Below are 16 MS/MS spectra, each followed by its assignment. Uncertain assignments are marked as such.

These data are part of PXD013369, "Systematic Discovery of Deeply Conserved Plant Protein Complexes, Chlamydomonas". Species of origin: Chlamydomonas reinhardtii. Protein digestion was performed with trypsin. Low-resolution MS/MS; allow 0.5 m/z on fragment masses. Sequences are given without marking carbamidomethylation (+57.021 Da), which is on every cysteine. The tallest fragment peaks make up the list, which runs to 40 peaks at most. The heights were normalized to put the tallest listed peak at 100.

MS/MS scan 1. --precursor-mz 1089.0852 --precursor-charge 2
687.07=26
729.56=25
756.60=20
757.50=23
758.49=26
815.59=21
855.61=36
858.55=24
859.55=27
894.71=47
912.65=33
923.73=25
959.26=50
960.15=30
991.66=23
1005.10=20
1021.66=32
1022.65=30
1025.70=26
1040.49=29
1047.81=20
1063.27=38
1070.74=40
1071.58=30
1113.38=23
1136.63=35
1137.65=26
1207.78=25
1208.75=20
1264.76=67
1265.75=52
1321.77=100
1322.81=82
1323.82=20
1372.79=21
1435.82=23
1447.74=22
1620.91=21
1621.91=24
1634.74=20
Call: MIVVLGELGGADEYGLVEAIK at M+1 90%
Residues whose order the peaks leave open: M1-L5, G6-L8, E13-Y14, G15-K21
Peak identities: 729.56 [y7] | 855.61 [b8] | 858.55 [y17-H2O++] | 912.65 [b9] | 1021.66 [y9] | 1136.63 [y10] | 1207.78 [y11] | 1208.75 [y11 iso1] | 1264.76 [y12] | 1265.75 [y12 iso1] | 1321.77 [y13] | 1322.81 [y13 iso1] | 1447.74 [b14] | 1620.91 [y16] | 1621.91 [y16 iso1]

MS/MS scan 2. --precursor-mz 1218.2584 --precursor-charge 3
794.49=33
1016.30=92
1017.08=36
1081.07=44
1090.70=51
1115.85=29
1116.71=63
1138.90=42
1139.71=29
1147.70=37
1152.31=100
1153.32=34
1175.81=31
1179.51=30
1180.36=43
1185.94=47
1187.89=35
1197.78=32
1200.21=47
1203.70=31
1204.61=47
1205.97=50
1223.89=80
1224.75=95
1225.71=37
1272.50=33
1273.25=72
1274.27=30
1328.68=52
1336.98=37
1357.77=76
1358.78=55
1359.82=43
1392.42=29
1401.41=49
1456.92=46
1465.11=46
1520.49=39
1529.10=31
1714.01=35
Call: QPQLQQQQQGQQAEGSGAGDKTPGGGGGTTAAASTQ(deam)PK at M+1 80%; alternatively QPQLQQQQQGQQAEGSGAGDKTPGGGGGTTAAASTQPK at M+2 5%
Either deamidation, or the instrument picked a heavier isotope.
Peak identities (first sequence): 1081.07 [y25++] | 1090.70 [y12] | 1116.71 [y26++] | 1147.70 [y13] | 1204.61 [y14] | 1224.75 [b24++] | 1273.25 [y29++] | 1392.42 [y31-H2O++] | 1401.41 [y31++] | 1465.11 [y32++] | 1714.01 [y36++]

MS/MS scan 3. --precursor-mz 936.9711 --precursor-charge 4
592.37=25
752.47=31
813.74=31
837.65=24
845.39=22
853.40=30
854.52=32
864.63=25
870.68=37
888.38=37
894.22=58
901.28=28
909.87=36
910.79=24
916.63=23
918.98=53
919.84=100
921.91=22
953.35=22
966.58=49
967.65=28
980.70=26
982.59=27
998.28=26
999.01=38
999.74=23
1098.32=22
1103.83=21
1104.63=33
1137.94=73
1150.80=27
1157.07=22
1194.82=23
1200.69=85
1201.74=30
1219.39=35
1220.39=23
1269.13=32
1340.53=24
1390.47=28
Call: DEVTQVVKDKIEAAFGSSFNTNGLGAVLTCGVTGMK at M+1 75%; alternatively DEVTQVVKDKIEAAFGSSFNTN(deam)GLGAVLTCGVTGMK 10%
Either deamidation, or the instrument picked a heavier isotope.
Peak identities (first sequence): 592.37 [y6] | 752.47 [y7] | 813.74 [b23+++] | 837.65 [b15++] | 853.40 [y8] | 894.22 [b26+++] | 909.87 [b17++] | 953.35 [b18++] | 966.58 [y9] | 967.65 [y9 iso1] | 1103.83 [b32+++] | 1340.53 [b26++]

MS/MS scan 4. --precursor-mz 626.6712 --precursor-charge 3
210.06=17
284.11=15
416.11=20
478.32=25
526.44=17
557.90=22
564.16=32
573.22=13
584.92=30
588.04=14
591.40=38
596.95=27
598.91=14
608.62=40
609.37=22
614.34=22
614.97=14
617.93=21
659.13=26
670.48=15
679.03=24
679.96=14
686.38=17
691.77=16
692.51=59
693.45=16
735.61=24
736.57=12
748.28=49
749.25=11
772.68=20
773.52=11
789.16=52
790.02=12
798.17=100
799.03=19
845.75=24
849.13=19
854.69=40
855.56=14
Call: AVLPSAFGAGDSLTIW(diox)LK 40%
Peak identities: 284.11 [b3] | 478.32 [y3] | 584.92 [b13-H2O++] | 591.40 [y4] | 596.95 [y11++] | 670.48 [y12++] | 686.38 [b7] | 692.51 [y5] | 693.45 [y5 iso1] | 789.16 [y15-H2O++] | 798.17 [y15++] | 854.69 [y16++]

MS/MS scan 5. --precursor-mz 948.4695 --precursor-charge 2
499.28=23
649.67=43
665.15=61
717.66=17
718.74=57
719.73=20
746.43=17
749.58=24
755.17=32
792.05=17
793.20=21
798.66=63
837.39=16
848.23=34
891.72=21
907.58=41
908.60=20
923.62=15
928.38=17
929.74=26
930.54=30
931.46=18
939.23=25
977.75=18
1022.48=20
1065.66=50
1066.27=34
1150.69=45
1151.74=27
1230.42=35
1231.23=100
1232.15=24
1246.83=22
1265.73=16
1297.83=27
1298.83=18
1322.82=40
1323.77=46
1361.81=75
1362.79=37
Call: LSVSWGDQDNYEVVRK at M+1 99%
Residues whose order the peaks leave open: G6-D7, N10-K16
Peak identities: 755.17 [y12++] | 798.66 [y13++] | 848.23 [y14++] | 891.72 [y15++] | 907.58 [y7] | 908.60 [y7 iso1] | 939.23 [p-H2O++] | 1022.48 [y8] | 1150.69 [y9] | 1151.74 [y9 iso1] | 1265.73 [y10 or b11] | 1322.82 [y11]

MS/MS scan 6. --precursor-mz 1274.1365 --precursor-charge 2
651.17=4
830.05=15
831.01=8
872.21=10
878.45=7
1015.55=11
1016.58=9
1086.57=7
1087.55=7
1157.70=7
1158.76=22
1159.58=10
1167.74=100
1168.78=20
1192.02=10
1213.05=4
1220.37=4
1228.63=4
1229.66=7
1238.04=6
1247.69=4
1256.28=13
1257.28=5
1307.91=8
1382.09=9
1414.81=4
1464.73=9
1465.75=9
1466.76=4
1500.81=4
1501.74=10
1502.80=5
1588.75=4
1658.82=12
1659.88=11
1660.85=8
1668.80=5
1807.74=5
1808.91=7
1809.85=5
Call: VLPNWQGSYSN(deam)AAAAHNLYLEAR at M+1 55%; alternatively VLPNWQGSYSNAAAAHNLYLEAR at M+2 25%; alternatively VLPN(deam)WQGSYSNAAAAHNLYLEAR at M+1 5%
Either deamidation, or the instrument picked a heavier isotope.
Peak identities (first sequence): 878.45 [y7] | 1015.55 [y8] | 1086.57 [y9] | 1157.70 [y10] | 1158.76 [y21-H2O++] | 1167.74 [y21++] | 1228.63 [y11] | 1229.66 [b11-H2O] | 1247.69 [b11] | 1414.81 [y13] | 1501.74 [y14] | 1502.80 [y14 iso1] | 1668.80 [b16] | 1808.91 [y17] | 1809.85 [y17 iso1]

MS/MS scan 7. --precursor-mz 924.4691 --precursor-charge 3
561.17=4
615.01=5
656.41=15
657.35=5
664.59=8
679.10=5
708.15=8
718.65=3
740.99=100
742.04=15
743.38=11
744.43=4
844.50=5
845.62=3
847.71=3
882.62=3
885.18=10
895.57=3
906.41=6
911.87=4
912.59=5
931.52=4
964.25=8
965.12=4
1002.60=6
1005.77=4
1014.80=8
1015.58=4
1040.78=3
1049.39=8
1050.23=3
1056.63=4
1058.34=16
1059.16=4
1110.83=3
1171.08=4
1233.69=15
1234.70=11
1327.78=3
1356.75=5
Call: SAARPPPQLYFVSPADAASTSPQQQR at M+1 90%
Residues whose order the peaks leave open: S1-F11, P14-A17, P22-R26
Peak identities: 615.01 [b11++] | 656.41 [y5] | 657.35 [y5 iso1] | 664.59 [b12++] | 679.10 [y13++] | 708.15 [b13++] | 743.38 [y6] | 744.43 [y6 iso1] | 844.50 [y7] | 885.18 [b17++] | 931.52 [y8] | 964.25 [b19++] | 1002.60 [y9] | 1014.80 [b20++] | 1049.39 [b21-H2O++ or b21-NH3++] | 1056.63 [y10-NH3] | 1058.34 [b21++] | 1327.78 [b12] | 1356.75 [y13]

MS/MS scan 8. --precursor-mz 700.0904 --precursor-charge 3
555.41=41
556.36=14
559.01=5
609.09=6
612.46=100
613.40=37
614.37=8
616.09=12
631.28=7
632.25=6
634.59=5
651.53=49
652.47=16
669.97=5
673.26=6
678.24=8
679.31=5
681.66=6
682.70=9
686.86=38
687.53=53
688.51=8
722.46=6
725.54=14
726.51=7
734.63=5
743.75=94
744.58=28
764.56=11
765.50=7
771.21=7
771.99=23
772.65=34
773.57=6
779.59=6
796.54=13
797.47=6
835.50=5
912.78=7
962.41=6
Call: QLQPLALPLAAGGAALGPALVR at M+1 85%; alternatively QLEPLALPLAAGGAALGPALVR 5%
More than one peptide fits the precursor and some of the fragments.
Residues whose order the peaks leave open: Q1-L7, P8-A11, P18-R22
Peak identities (first sequence): 555.41 [y5] | 556.36 [y5 iso1] | 559.01 [b11++] | 612.46 [y6] | 613.40 [y6 iso1] | 616.09 [b13++] | 651.53 [b14++ or b6] | 686.86 [b15++] | 725.54 [y7] | 726.51 [y7 iso1] | 743.75 [b16++] | 764.56 [b7] | 765.50 [b7 iso1] | 771.99 [b17++] | 779.59 [y8-NH3] | 796.54 [y8] | 797.47 [y8 iso1]

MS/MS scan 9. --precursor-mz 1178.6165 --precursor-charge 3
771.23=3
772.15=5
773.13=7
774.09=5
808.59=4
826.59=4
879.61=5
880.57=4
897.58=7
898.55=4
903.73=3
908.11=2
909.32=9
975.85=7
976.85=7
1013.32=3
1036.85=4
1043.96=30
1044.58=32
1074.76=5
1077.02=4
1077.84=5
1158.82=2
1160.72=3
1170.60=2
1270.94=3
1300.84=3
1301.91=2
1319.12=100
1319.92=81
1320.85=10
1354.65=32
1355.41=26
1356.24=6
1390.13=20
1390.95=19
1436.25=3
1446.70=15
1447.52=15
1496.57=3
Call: AGVVESVLAAPGQQVAQGQVMVVMRPEGQ(deam)AAAAAGGK 10%; alternatively AGVVESVLAAPGQQVAQGQ(deam)VMVVMRPEGQAAAAAGGK 10%; alternatively AGVVESVLAAPGQ(deam)QVAQGQVMVVMRPEGQAAAAAGGK 10%; alternatively AGVVESVLAAPGQQ(deam)VAQGQVMVVMRPEGQAAAAAGGK 10%
Peak identities (first sequence): 826.59 [b9] | 897.58 [b10] | 898.55 [b10 iso1] | 1319.12 [y27++] | 1354.65 [y28++] | 1390.13 [y29++] | 1446.70 [y30++]

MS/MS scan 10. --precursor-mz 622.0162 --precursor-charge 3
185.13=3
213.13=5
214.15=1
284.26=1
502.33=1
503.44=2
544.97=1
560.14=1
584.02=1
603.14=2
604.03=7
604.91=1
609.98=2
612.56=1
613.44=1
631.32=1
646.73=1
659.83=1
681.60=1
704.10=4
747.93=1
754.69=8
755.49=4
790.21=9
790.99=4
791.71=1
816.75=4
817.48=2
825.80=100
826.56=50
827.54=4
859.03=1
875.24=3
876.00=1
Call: LVAATDALLHLLEPEEK at M+2 99%
Residues whose order the peaks leave open: D6-K17
Peak identities: 185.13 [a2] | 213.13 [b2] | 704.10 [y12++] | 754.69 [y13++] | 790.21 [y14++] | 825.80 [y15++] | 875.24 [y16++]

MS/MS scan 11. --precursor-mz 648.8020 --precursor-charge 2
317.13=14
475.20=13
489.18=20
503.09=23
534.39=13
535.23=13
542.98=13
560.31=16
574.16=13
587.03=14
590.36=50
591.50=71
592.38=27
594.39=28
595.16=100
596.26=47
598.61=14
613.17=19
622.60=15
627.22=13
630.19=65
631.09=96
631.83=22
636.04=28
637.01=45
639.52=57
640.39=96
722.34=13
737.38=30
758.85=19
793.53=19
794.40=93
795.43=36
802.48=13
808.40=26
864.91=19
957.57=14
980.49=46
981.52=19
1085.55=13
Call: SN(deam)NWGFTNLSR 50%; alternatively SNN(deam)WGFTNLSR 45%
The site of the modification is ambiguous.
Peak identities (first sequence): 317.13 [b3] | 475.20 [a4] | 489.18 [y4] | 503.09 [b4] | 560.31 [b5] | 590.36 [y5] | 639.52 [p-H2O++] | 737.38 [y6] | 794.40 [y7] | 795.43 [y7 iso1] | 808.40 [b7] | 980.49 [y8] | 981.52 [y8 iso1]

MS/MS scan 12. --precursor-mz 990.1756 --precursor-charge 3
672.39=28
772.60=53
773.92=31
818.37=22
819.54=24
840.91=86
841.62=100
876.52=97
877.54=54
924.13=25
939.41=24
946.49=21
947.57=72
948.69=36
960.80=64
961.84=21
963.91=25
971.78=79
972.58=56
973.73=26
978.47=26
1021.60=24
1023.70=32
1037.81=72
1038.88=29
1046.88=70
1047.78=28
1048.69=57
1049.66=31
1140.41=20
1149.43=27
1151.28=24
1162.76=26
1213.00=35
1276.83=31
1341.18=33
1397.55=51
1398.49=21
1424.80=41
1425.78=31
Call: LAQQQVHQSAFDAPLDGLTAGFQQQLR at M+1 70%; alternatively LAQQQVHQ(deam)SAFDAPLDGLTAGFQQQLR 10%
Either deamidation, or the instrument picked a heavier isotope.
Peak identities (first sequence): 672.39 [y5] | 772.60 [y14++] | 818.37 [b15++] | 819.54 [y6] | 876.52 [y7] | 877.54 [y7 iso1] | 939.41 [y17++] | 947.57 [y8] | 948.69 [y8 iso1] | 960.80 [b18++] | 1046.88 [b20++] | 1048.69 [y9] | 1049.66 [y9 iso1] | 1213.00 [b23++] | 1276.83 [b24++] | 1397.55 [b26++] | 1424.80 [b13] | 1425.78 [b13 iso1]

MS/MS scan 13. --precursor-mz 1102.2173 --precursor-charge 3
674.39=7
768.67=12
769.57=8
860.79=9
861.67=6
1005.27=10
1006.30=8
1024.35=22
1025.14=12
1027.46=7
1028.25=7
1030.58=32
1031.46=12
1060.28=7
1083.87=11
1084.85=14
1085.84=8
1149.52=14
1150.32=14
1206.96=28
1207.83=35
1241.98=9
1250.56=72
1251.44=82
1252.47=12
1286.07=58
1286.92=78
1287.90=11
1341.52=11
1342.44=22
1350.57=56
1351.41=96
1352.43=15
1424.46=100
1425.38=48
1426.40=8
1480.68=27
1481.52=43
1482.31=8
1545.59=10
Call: TLQLFEASDEDSFVAIAQHVAELLN(deam)EGQAR at M+2 70%; alternatively TLQLFEASDEDSFVAIAQHVAELLNEGQ(deam)AR at M+2 10%
Peak identities (first sequence): 860.79 [y16++] | 1005.27 [b9] | 1027.46 [y19++] | 1030.58 [y9] | 1031.46 [y9 iso1] | 1149.52 [y21++] | 1206.96 [y22++] | 1250.56 [y23++] | 1286.07 [y24++] | 1350.57 [y25++] | 1424.46 [y26++] | 1480.68 [y27++]

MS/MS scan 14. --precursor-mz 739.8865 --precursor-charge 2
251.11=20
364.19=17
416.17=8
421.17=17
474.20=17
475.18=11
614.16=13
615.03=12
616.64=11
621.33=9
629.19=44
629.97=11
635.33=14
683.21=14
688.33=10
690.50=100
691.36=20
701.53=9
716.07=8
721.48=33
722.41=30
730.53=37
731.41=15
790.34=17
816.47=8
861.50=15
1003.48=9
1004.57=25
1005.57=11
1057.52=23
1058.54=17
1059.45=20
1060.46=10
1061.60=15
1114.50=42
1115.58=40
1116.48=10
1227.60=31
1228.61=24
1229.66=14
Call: LHLGPVAGGGGSHYR at M+1 99%
Residues whose order the peaks leave open: L1-H2, P5-V6, G8-S12, H13-R15
Peak identities: 251.11 [b2] | 364.19 [b3] | 421.17 [b4] | 475.18 [y3] | 688.33 [b7] | 730.53 [p-H2O++] | 790.34 [y8] | 861.50 [y9] | 1003.48 [b12] | 1057.52 [y11] | 1058.54 [y11 iso1] | 1114.50 [y12] | 1227.60 [y13] | 1228.61 [y13 iso1]

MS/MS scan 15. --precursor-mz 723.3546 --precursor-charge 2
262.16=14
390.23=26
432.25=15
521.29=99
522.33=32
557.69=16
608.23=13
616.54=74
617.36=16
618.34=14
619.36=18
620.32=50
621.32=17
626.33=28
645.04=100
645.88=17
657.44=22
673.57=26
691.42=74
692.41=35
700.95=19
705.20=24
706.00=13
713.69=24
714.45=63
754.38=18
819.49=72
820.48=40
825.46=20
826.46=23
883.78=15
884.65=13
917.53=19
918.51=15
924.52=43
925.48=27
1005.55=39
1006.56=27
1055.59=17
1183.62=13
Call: VGGPEWQAVMQSR at M+1 99%
Residues whose order the peaks leave open: P4-E5, S12-R13
Peak identities: 262.16 [y2] | 390.23 [y3] | 521.29 [y4] | 522.33 [y4 iso1] | 608.23 [b6-H2O] | 616.54 [y10++] | 620.32 [y5] | 621.32 [y5 iso1] | 626.33 [b6] | 645.04 [y11++] | 673.57 [y12++] | 691.42 [y6] | 692.41 [y6 iso1] | 754.38 [b7] | 819.49 [y7] | 820.48 [y7 iso1] | 825.46 [b8] | 924.52 [b9] | 925.48 [b9 iso1] | 1005.55 [y8] | 1006.56 [y8 iso1] | 1055.59 [b10] | 1183.62 [b11]

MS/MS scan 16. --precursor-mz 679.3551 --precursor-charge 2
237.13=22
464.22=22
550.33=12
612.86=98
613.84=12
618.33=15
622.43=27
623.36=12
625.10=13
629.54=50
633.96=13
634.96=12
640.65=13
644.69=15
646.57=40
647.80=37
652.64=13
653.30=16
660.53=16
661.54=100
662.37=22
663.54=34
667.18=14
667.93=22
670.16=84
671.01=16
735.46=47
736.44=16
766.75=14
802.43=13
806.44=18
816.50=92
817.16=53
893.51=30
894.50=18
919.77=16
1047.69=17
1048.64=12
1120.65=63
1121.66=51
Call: VHGGLSAPYAQTR at M+1 85%
Residues whose order the peaks leave open: G3-L5, P8-R13
Peak identities: 237.13 [b2] | 464.22 [b5] | 622.43 [b7] | 623.36 [b7 iso1] | 629.54 [y12++] | 670.16 [p-H2O++] | 735.46 [y6] | 736.44 [y6 iso1] | 806.44 [y7] | 893.51 [y8] | 894.50 [y8 iso1] | 1120.65 [y11] | 1121.66 [y11 iso1]